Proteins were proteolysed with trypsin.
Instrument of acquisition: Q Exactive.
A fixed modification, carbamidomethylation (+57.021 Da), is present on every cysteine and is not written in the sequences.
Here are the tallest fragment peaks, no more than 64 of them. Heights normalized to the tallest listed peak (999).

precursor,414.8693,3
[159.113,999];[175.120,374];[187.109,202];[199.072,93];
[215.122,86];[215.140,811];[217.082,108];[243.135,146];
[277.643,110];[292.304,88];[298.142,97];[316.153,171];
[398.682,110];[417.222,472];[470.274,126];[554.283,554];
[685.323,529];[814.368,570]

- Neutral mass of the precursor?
  Mass (neutral) 1241.586 Da, computed as (m/z − 1.00728) × 3.

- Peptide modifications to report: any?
  No.

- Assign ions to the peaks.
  {"175.120": "y1 +R", "417.222": "y3 +QN", "554.283": "y4 +H", "277.643": "y4++", "685.323": "y5 +M", "814.368": "y6 +E", "243.135": "b2 +LE", "398.682": "y6-H2O++", "215.140": "a2", "159.113": "internal SV-CO", "187.109": "internal SV", "199.072": "internal ES-H2O", "217.082": "internal ES", "298.142": "internal ESV-H2O", "316.153": "internal ESV"}

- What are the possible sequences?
  LESVEMHQNR
P(correct): 99%
Competing matches: none found

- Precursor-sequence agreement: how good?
  The calculated m/z equals 414.8680; accordingly, the error equals +3.1 ppm.